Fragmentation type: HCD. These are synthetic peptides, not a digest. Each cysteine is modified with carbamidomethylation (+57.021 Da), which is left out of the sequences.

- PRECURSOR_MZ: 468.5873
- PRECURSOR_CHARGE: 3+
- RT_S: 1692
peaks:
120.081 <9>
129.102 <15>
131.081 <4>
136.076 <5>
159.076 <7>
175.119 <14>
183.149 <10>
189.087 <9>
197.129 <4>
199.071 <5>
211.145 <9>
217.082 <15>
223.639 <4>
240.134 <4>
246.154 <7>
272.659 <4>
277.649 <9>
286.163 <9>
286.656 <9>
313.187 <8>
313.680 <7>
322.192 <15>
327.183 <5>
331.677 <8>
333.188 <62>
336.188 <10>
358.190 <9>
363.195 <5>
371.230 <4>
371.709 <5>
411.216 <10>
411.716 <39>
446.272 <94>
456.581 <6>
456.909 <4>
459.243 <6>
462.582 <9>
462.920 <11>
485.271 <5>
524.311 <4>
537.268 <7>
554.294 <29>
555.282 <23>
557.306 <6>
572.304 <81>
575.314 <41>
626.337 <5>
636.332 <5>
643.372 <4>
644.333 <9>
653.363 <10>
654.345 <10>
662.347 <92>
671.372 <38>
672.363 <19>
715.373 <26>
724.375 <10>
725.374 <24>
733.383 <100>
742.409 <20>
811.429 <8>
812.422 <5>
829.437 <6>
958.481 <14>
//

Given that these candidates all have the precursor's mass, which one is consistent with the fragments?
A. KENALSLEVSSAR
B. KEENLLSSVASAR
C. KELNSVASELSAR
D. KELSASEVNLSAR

C.

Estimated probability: 0.99
Explained peaks: y1 (175.119) | y2 (246.154) | y3 (333.188) | y4 (446.272) | y4++ (223.639) | y5 (575.314) | y6 (662.347) | y6++ (331.677) | y7 (733.383) | b3 (371.230) | b4 (485.271) | b5 (572.304) | b5++ (286.656) | b6 (671.372) | b6++ (336.188) | b7 (742.409) | b7++ (371.709) | b8 (829.437) | b9 (958.481) | y5-H2O (557.306) | y6-H2O (644.333) | y7-H2O (715.373) | y7-H2O++ (358.190) | b2-H2O (240.134) | b5-H2O (554.294) | b5-NH3 (555.282) | b5-H2O++ (277.649) | b6-H2O (653.363) | b6-NH3 (654.345) | b6-H2O++ (327.183) | b7-NH3++ (363.195) | b8-H2O (811.429) | b8-NH3 (812.422) | a6 (643.372) | precursor-H2O+++ (462.582) | internal AS-CO (131.081) | internal AS (159.076) | internal SE-CO (189.087) | internal SE-H2O (199.071) | internal SE (217.082) | precursor-H2O+++ isotope (462.920)